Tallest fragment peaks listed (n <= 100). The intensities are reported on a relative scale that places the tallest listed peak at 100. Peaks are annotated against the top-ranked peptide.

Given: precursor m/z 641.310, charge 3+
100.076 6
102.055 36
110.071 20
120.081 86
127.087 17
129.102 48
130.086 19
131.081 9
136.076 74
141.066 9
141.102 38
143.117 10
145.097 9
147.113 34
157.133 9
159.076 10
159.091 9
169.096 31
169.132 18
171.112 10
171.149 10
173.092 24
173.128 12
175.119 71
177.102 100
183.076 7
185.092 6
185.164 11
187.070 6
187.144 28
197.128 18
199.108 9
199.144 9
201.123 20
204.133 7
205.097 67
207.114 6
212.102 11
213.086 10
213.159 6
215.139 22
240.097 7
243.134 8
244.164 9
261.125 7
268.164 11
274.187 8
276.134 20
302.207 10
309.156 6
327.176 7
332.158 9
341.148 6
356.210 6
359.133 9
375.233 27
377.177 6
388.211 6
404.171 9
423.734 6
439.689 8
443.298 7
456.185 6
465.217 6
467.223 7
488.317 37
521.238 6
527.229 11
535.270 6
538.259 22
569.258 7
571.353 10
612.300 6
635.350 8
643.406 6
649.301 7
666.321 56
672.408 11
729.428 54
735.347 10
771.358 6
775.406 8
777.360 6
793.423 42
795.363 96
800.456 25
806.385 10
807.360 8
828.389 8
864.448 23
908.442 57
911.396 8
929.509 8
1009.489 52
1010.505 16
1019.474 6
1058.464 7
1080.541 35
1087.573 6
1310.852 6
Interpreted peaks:
mz,ion
102.055,E immonium
141.102,a2
169.096,b2
175.119,y1
274.187,y2
375.233,y3
388.211,y7-H2O(2+)
423.734,y8-H2O(2+)
488.317,y4
527.229,b5
571.353,y5-CH4SO
635.350,y5
729.428,y7-CH4SO
771.358,b7
775.406,y7-H2O
793.423,y7
800.456,y8-CH4SO
864.448,y8
911.396,b9-H2O
929.509,y9-CH4SO
1058.464,b10
1087.573,y11-CH4SO
Peptide: APPNM[+15.9949]IMGTEAGTM[+15.9949]LTVR
Confidence: strong, 85%
Alternative assignments: APPNMIM[+15.9949]GTEAGTM[+15.9949]LTVR - very weak, 15%
Modifications: oxidation on M5 and oxidation on M14 | Theoretical neutral mass: 1920.9107 Da | Explained intensity: 26% | Backbone bonds with an ion: 10 of 17 | Measured neutral mass: 1920.908 Da

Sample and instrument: Origin (species): Phaeodactylum tricornutum. Recorded for this sample: strain: Pt1 CCMP2561; material: cells; time: 7 days. Protease for the digest: trypsin. The peptide ions were fragmented by HCD; the mass spectrometer was Q Exactive HF.